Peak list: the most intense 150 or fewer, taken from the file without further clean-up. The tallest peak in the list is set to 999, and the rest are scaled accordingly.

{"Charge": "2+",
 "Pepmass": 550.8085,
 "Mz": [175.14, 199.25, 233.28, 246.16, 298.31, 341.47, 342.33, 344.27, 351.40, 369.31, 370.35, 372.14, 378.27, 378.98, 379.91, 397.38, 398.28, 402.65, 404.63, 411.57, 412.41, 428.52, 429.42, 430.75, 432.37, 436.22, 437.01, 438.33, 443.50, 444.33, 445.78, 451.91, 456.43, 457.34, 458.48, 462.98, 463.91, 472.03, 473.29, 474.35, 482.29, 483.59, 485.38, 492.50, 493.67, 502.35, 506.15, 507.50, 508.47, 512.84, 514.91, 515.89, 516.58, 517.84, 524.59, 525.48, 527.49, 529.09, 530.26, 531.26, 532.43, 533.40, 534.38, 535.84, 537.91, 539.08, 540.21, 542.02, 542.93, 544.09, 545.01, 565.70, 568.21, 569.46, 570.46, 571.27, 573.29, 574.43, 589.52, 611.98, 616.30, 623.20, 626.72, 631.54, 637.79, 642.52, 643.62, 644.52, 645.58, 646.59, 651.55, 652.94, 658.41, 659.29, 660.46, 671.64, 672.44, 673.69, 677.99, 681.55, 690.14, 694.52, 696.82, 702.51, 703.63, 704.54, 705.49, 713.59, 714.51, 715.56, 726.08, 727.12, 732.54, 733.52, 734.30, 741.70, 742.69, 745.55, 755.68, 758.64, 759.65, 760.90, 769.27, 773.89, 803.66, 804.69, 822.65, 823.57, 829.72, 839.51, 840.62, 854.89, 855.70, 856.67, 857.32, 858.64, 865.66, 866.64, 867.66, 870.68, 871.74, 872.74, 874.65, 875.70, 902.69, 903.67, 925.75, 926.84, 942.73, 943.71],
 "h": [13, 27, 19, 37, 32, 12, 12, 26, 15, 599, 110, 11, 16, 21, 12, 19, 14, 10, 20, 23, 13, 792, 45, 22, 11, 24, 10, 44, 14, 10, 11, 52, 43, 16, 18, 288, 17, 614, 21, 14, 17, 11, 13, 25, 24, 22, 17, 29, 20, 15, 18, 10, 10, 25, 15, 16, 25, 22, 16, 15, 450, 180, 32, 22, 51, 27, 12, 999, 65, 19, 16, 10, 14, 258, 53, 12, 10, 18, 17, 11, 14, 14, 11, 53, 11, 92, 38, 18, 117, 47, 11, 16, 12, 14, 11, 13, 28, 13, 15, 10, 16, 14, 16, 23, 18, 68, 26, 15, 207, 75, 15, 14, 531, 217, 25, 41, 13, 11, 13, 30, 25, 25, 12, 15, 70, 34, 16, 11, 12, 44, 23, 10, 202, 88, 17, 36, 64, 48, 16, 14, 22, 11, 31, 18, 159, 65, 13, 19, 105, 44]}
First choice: SASPLLYPPR (very strong)
PTMs: none | Elemental formula: C51H81N13O14 | Monoisotopic mass: 1099.6026 Da | Matched intensity: 69% | Measured neutral mass: 1099.602 Da
Peaks accounted for:
369.31	y3+ +PPR
532.43	y4+ +Y
645.58	y5+ +L
758.64	y6+ +L
855.70	y7+ +P
428.52	y7++
942.73	y8+ +S
472.03	y8++
246.16	b3+ +SAS
456.43	b5+ +PL
569.46	b6+ +L
732.54	b7+ +Y
462.98	y8-H2O++
438.33	b5-H2O+
714.51	b7-H2O+
704.54	a7+
542.02	parent-H2O++
370.35	y3+ isotope
457.34	b5+ isotope
533.40	y4+ isotope
570.46	b6+ isotope
646.59	y5+ isotope
715.56	b7-H2O+ isotope
733.52	b7+ isotope
856.67	y7+ isotope
943.71	y8+ isotope

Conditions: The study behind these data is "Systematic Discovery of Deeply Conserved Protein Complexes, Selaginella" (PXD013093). Material from Selaginella moellendorffii was analysed. Sample conditions: run type: fraction series; material: green tissue; extract: native protein extract, size exclusion chromatography; fraction: SEC fraction 12. Proteins were subjected to digestion with trypsin. The instrument was Orbitrap Fusion Lumos. Fragment masses are of low resolution, good to about 0.5 m/z.